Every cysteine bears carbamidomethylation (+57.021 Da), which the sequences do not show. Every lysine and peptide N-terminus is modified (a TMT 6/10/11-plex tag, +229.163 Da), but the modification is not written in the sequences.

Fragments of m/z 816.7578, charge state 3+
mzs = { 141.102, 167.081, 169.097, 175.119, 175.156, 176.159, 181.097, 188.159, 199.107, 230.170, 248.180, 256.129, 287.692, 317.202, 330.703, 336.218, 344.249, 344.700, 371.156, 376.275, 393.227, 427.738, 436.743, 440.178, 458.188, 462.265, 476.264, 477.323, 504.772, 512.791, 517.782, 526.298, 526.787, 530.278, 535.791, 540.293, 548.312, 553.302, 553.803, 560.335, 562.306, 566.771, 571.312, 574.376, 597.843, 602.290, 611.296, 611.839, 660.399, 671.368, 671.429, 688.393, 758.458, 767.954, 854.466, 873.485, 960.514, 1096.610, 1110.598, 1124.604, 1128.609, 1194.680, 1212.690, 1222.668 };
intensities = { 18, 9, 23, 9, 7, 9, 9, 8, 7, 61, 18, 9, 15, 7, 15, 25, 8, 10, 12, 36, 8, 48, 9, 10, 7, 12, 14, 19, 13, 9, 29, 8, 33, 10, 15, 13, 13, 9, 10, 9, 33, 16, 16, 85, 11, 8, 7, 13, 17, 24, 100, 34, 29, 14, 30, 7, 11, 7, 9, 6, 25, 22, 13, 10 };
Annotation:
141.102 → PA-CO internal
169.097 → PA internal
181.097 → PT-H2O internal
199.107 → PT internal
230.170 → tag ion
256.129 → PAS internal
287.692 → y3++
336.218 → y4++
344.700 → b4++
371.156 → PASD internal
376.275 → y1
393.227 → b5++
427.738 → b6-H3PO4++
458.188 → PASDS internal
476.264 → b7-H3PO4++
477.323 → y2
526.787 → b8-H3PO4++
560.335 → b3
562.306 → b9-H3PO4++
566.771 → b8-H2O++
574.376 → y3
602.290 → b9-H2O++
611.296 → b9++
611.839 → b10-H3PO4++
660.399 → a4
671.368 → b4-NH3
671.429 → y4
688.393 → b4
758.458 → y5
854.466 → b6-H3PO4
873.485 → y6
960.514 → y7
1110.598 → y9-H2O
1128.609 → y9
1222.668 → b10-H3PO4
Likeliest peptide: RSSQPS(ph)PTAVPASDSPPTK
Match probability: 0.98
PTMs: phosphorylation on S6; Backbone bonds with an ion: 12 of 18; Protein: MAP7 domain-containing protein 1 (MAP7D1, Q3KQU3); Species: Homo sapiens

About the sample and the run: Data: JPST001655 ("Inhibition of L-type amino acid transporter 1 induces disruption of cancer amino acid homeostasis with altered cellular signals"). The sample was sourced from Homo sapiens. Conditions of this sample: material: biliary tract cancer cells; strain: KKU-100; time: 30 min; extract: Fe(III)-IMAC phosphopeptide enrichment. The peptides result from digestion with trypsin. MS instrument: Q Exactive.